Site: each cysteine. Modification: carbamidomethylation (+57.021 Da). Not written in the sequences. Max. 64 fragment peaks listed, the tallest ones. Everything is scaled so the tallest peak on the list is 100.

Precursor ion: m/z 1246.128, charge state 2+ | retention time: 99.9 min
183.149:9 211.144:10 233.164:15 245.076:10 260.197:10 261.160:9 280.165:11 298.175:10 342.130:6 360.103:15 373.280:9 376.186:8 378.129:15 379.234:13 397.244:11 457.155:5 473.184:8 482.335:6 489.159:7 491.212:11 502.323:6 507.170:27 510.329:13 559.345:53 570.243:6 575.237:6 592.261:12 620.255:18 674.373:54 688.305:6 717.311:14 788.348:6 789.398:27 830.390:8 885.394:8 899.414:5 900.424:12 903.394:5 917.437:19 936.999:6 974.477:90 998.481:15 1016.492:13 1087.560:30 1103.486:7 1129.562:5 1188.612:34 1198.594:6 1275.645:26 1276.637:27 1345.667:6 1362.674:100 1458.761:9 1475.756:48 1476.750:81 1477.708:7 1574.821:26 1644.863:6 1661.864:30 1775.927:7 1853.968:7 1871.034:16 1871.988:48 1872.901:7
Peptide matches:
- IFDDEPLSVLSSTIGQDN[+0.9840]GEILK, almost certain
Modifications: deamidation on N18
Monoisotopic mass: 2490.2377 Da
Share of listed intensity explained: 83%
Cleavages seen: 19 of 22
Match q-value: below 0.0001
Protein match: V-type proton ATPase subunit C (SMACR_08457, A0A8S8ZI23)
Organism: Sordaria macrospora
Order not shown by the fragments: I1-F2, G15-Q16, L22-K23
Identified fragments:
183.149 9 internal PL-28
211.144 10 internal PL
233.164 15 a2
245.076 10 internal DE
260.197 10 y2
261.160 9 b2
280.165 11 internal PLS-18
298.175 10 internal PLS
342.130 6 internal DEP
360.103 15 internal DDE
373.280 9 y3
376.186 8 b3
378.129 15 internal FDD
379.234 13 ?
397.244 11 internal PLSV
457.155 5 internal DDEP
473.184 8 ?
482.335 6 ?
489.159 7 ?
491.212 11 b4
502.323 6 y4
507.170 27 internal FDDE
510.329 13 internal PLSVL
559.345 53 y5
570.243 6 ?
575.237 6 ?
592.261 12 a5
620.255 18 b5
674.373 54 y6
688.305 6 ?
717.311 14 b6
788.348 6 ?
789.398 27 y7
830.390 8 b7
885.394 8 ?
899.414 5 b8-18
900.424 12 y8-17
903.394 5 ?
917.437 19 b8
936.999 6 ?
974.477 90 y9
998.481 15 b9-18
1016.492 13 b9
1087.560 30 y10
1103.486 7 ?
1129.562 5 b10
1188.612 34 y11
1198.594 6 b11-18
1275.645 26 y12
1276.637 27 ?
1345.667 6 ?
1362.674 100 y13
1458.761 9 ?
1475.756 48 y14
1476.750 81 y14 M+1
1477.708 7 ?
1574.821 26 ?
1644.863 6 ?
1661.864 30 y16
1775.927 7 ?
1853.968 7 y18-18
1871.034 16 ?
1871.988 48 y18
1872.901 7 ?

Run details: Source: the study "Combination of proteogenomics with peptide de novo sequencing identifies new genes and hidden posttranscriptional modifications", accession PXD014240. Taxon: Sordaria macrospora. Recorded for this sample: strain: R19027 (wild type); genotype: wild type; genome: PRJNA391581; material: mycelium; time: 7 days; medium: BMM liquid medium; method: trypsin digestion, pH 8. Protein digestion was performed with trypsin.